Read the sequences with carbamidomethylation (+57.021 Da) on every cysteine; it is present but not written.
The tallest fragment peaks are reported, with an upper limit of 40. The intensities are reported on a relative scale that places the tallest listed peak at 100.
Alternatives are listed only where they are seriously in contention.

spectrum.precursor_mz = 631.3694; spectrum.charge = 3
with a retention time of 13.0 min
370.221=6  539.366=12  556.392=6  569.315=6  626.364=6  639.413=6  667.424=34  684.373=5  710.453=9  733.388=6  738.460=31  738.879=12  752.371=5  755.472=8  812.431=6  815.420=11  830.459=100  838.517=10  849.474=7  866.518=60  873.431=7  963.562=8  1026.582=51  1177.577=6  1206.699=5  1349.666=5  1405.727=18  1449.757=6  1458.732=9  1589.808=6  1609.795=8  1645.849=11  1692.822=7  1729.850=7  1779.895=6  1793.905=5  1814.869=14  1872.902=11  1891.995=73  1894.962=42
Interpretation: IRVGLQAQPVPEETVKK
Estimated confidence: 0.90
Molecular formula: C84H146N24O25
Share of listed intensity explained: 47%
Bond coverage: 6 of 16
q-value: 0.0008
Source protein: Ankyrin-3 (Ank3, G5E8K5)
Residues: 1176-1192
Taxon: Mus musculus
Neutral mass: 1891.086 Da
Order not shown by the fragments: I1-L5, P11-K17
Assigned peaks: 539.37 is b(5) | 569.32 is y(10)-NH3^2+ | 667.42 is b(6) | 738.46 is b(7) | 830.46 is y(7) | 866.52 is b(8) | 963.56 is b(9) | 1026.58 is y(9)

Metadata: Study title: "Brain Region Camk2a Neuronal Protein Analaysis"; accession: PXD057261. Biological source: Mus musculus. Experimental condition: extract: BONCAT-labelled protein enrichment (DBCO beads). The digest was prepared with trypsin. Analysis was carried out on timsTOF Pro.